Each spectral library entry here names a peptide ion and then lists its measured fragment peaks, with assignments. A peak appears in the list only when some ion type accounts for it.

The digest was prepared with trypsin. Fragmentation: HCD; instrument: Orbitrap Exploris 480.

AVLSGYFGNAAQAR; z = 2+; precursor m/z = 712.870
1. 120.081	241 [immonium F]
2. 136.075	204 [immonium Y]
3. 143.118	485 [a2]
4. 171.112	617 [b2]
5. 173.128	75 [LS-CO internal]
6. 175.119	114 [y1]
7. 201.123	182 [LS internal]
8. 240.133	89 [LSG-H2O internal]
9. 246.155	75 [y2]
10. 258.143	80 [LSG internal]
11. 284.196	211 [b3]
12. 308.124	106 [SGY internal]
13. 374.214	70 [y3]
14. 445.250	133 [y4]
15. 630.330	134 [y6]
16. 687.352	822 [y7]
17. 834.419	999 [y8]
18. 997.481	318 [y9]
19. 1054.503	700 [y10]
20. 1141.536	898 [y11]
21. 1254.615	292 [y12]
Confidence in the match: very high

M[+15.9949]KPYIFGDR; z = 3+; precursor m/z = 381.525
1. 104.052	72 [immonium M]
2. 120.081	999 [immonium F]
3. 136.075	94 [immonium Y]
4. 175.119	192 [y1]
5. 347.166	209 [y3]
6. 494.234	296 [y4]
7. 536.252	114 [b4]
Confidence in the match: very high

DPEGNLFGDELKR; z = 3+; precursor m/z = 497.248
1. 102.055	100 [immonium E]
2. 120.081	999 [immonium F]
3. 175.119	205 [y1]
4. 185.093	79 [a2]
5. 303.212	117 [y2]
6. 318.181	74 [LFG internal]
7. 416.297	143 [y3]
8. 574.810	62 [y10^2]
9. 717.392	148 [y6]
10. 864.454	80 [y7]
Confidence in the match: very high